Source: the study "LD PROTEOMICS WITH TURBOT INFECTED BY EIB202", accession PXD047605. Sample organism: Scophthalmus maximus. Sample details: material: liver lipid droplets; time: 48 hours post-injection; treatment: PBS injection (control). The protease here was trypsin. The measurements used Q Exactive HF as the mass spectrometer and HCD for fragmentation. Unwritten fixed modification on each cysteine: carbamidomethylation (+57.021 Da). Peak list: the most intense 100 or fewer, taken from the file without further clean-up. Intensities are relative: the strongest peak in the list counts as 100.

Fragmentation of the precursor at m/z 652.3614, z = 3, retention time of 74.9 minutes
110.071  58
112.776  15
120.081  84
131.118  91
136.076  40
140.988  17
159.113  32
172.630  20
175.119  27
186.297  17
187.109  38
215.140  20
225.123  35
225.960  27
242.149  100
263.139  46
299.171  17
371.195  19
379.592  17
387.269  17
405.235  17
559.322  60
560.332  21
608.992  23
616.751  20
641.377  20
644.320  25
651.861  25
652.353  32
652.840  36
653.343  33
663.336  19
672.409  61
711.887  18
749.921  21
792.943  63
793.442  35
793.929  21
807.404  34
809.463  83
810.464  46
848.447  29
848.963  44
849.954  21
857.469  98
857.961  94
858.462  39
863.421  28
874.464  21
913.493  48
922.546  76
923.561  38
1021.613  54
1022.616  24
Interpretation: LQESTDFLVLHLGDLVR (99%)
Mods: none; Elemental formula: C88H143N23O27; Mass error: +5.1 ppm; Explained intensity: 51%; Bonds covered: 10 of 16; Precursor neutral mass: 1954.062 Da; Residues whose order the peaks leave open: L1-Q2, S4-D6, F7-L8, G13-D14, L15-V16
Peak annotations: 242.15 (b(2)), 857.47 (y(15)²⁺), 120.08 (imm. F), 809.46 (y(7)), 922.55 (y(8)), 792.94 (y(14)²⁺), 672.41 (y(6)), 559.32 (y(5)), 110.07 (imm. H), 1021.61 (y(9)), 810.46 (y(7) iso1), 848.96 (y(15)-NH3²⁺), 225.12 (b(2)-NH3), 793.44 (y(14)²⁺ iso1), 848.45 (y(15)-H2O²⁺), 175.12 (y(1)), 1022.62 (y(9) iso1), 641.38 (y(11)²⁺), 371.20 (b(3)), 405.24 (y(7)²⁺), 387.27 (y(3))